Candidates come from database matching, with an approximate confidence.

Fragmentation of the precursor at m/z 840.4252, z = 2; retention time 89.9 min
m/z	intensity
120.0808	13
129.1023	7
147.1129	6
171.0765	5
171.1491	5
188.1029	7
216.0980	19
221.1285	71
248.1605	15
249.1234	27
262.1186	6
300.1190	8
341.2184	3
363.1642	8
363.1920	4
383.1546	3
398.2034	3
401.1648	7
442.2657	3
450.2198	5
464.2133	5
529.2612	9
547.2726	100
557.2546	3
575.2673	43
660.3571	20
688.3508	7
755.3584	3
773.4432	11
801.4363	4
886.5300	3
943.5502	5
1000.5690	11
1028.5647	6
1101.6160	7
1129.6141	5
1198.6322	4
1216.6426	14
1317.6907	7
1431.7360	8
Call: TFNTS[+27.9949]TGGLLLPSDTK
Probability: 65%
Lower-ranked matches: TFNTST[+27.9949]GGLLLPSDTK - 20%
Positional isomers that this scan does not fully resolve.
Taxon: Homo sapiens
Peak identities (top candidate): imm(F) (120.0808); y1-H2O (129.1023); y1 (147.1129); internal NT-CO (188.1029); internal NT (216.0980); a2 (221.1285); y2 (248.1605); b2 (249.1234); internal FN (262.1186); internal PSD (300.1190); internal GGLL (341.2184); b3 (363.1642); y3 (363.1920); internal PSDT (401.1648); y4 (450.2198); b4 (464.2133); y5-H2O (529.2612); y5 (547.2726); y6 (660.3571); y7 (773.4432); y8 (886.5300); y9 (943.5502); y10 (1000.5690); y11 (1101.6160); y12-H2O (1198.6322); y12 (1216.6426); y14 (1431.7360)

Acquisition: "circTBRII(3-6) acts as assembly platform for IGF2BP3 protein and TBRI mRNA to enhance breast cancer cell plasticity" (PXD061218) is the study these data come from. The biological source of the sample is Homo sapiens. Sample conditions: strain: MDA-MB-231; material: cell lysate; extract: RNA pull-down with biotinylated antisense probe, on-bead tryptic digest. Proteolysis: trypsin. Mass spectrometer: Orbitrap Exploris 480. Fragmentation method: HCD.